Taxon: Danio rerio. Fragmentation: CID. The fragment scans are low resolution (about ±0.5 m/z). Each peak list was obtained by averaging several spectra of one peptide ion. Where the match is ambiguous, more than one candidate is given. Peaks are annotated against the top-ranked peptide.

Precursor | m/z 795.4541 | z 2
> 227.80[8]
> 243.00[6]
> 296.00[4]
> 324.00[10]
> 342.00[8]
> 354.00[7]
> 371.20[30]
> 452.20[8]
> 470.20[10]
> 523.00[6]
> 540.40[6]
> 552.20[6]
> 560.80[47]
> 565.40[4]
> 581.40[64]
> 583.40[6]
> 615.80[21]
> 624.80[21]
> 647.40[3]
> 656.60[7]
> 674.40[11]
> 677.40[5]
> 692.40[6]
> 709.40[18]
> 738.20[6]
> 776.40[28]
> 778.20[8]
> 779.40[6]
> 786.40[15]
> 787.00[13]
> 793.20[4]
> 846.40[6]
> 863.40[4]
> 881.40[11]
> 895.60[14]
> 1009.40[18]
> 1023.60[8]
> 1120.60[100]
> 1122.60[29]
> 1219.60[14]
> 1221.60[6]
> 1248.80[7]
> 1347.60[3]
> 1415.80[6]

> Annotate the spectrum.
y3 +PVR (371.20); y5 +PL (581.40); y6 +Q (709.40); y8 +VS (895.60); y9 +Q (1023.60); y10 +P (1120.60); y10 2+ (560.80); y11 +Q (1248.80); y11 2+ (624.80); y12 +V (1347.60); y12 2+ (674.40); b2 +EI (243.00); b3 +V (342.00); b4 +Q (470.20); b8 (881.40); b9 +Q (1009.40); b11 +PL (1219.60); b13 +PV (1415.80); y6-NH3 (692.40); y11-H2O 2+ (615.80); b4-H2O (452.20); b6-H2O (677.40); b7-H2O (776.40); b8-H2O (863.40); precursor-H2O 2+ (786.40)

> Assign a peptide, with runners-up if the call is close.
EIVQPQVSQPLPVR, probability 99%

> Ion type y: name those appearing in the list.
y3, y5, y6, y8, y9, y10, y11 and y12.

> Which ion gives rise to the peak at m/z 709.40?
The m/z 709.40 peak is y6, meaning the last 6 residues (QPLPVR), charge 1+.

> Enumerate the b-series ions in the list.
b2, b3, b4, b8, b9, b11 and b13.

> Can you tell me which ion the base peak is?
mz=1120.60; ion=y10; description=the last 10 residues (PQVSQPLPVR), charge 1+